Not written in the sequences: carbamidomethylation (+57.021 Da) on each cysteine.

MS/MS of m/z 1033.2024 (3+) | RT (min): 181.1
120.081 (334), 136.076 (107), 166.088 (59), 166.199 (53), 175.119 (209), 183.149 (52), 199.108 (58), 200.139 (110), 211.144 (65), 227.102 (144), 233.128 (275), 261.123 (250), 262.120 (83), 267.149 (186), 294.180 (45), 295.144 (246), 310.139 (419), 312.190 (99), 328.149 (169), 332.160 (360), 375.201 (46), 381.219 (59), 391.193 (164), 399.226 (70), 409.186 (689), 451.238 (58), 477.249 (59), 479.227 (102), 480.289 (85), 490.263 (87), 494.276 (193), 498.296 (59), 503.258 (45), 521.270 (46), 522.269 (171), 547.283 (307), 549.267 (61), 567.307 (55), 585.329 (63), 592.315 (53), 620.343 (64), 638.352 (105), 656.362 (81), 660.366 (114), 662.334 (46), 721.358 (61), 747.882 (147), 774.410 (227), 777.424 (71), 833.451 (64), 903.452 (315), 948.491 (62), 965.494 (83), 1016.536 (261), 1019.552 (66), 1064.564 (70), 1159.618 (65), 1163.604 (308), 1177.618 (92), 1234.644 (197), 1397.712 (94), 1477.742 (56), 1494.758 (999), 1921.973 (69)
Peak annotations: y1 at 175.119; y3 at 391.193; y4 at 490.263; y5 at 547.283; y6 at 660.366; y7 at 774.410; y8 at 903.452; y9 at 1016.536; y10 at 1163.604; y11 at 1234.644; y12 at 1397.712; y13 at 1494.758; y13++ at 747.882; b2 at 295.144; b3 at 409.186; b4 at 522.269; b7 at 833.451; b9 at 1019.552; b11 at 1177.618; y13-NH3 at 1477.742; b11-H2O at 1159.618; a2 at 267.149; a4 at 494.276; internal IP-CO at 183.149; internal PE-CO at 199.108; internal IP at 211.144; internal PE at 227.102; internal PY-CO at 233.128; internal PY at 261.123; internal FN at 262.120; internal PLT-H2O at 294.180; internal PET-H2O at 310.139; internal PLT at 312.190; internal PET at 328.149; internal PYA at 332.160; internal FNI at 375.201; internal PLTS at 399.226; internal PYAF at 479.227; internal PYAFL at 592.315; internal PYAFLE at 721.358; immonium F at 120.081; immonium Y at 136.076
Candidate: FFNIPLTSVSAPETVPYAFLENLGVTDR
Est. probability: 99%
PTMs: none; Cleavages seen: 18 of 27; Residues whose order the peaks leave open: P5-T7, S8-V9, S10-A11, P12-V15, T26-D27

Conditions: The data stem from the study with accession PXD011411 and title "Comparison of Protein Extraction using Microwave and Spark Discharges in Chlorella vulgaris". The biological source of the sample is Chlorella vulgaris. Pellets bead-homogenised in TRIS/NaCl/TCEP buffer with CHAPS rinse; acetone precipitation, TCEP reduction, iodoacetamide alkylation, trypsin digestion, C18 stage-tip desalting; nano-LC reversed-phase C18 245 min gradient on Q Exactive, DDA Top10 HCD, label-free. The sample: material: whole cells; treatment: spark discharge; extract: pellet; time: directly processed. The protein sample was treated with trypsin for digestion. For these measurements the instrument was Q Exactive and fragmentation was done by HCD.